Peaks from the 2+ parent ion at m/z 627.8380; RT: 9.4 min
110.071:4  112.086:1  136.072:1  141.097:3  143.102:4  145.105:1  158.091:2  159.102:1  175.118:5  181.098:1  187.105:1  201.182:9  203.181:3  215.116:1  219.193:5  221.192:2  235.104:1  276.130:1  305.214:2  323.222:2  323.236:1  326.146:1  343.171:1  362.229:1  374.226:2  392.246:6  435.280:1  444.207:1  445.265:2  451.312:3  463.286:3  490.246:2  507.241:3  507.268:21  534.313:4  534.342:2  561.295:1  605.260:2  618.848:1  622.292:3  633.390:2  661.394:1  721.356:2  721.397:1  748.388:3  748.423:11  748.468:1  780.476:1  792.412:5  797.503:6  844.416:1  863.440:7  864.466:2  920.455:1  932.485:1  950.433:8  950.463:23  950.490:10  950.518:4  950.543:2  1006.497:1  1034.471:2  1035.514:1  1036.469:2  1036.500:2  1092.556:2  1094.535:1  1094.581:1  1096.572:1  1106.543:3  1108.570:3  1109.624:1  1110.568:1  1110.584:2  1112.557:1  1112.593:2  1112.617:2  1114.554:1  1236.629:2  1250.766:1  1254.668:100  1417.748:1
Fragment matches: 112.086: imm. R-NH3; 158.091: y1-NH3; 175.118: y1; 215.116: y2-NH3; 305.214: whole tag; 343.171: y3-NH3; 392.246: b1; 435.280: a2; 445.265: b2-H2O; 463.286: b2; 490.246: y4-NH3; 507.268: y4; 534.313: b3; 605.260: y5-NH3; 618.848: precursor-H2O(2+); 622.292: y5; 633.390: b4; 721.356: y6; 748.423: b5; 792.412: y7; 863.440: y8; 1006.497: b7-NH3
Call: (+304.21)-SAAVDFQGR, 0.99
Elemental formula: C47[13C]7H87N16[15N]O17
Calculated mass: 1253.6671 Da
Mass error: -4.5 ppm
Share of listed intensity explained: 25%
Bond coverage: 6 of 8
Precursor neutral mass: 1253.661 Da

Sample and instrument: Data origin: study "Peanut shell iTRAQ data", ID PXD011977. Source species: Arachis hypogaea. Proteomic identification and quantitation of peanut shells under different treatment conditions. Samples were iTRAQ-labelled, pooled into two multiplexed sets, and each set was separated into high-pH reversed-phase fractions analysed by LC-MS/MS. Experimental condition: run type: fraction series; material: shell; extract: high-pH reversed-phase peptide fraction; itraq channels: mixed treatment conditions. Digested with trypsin. Data acquired on TripleTOF 5600.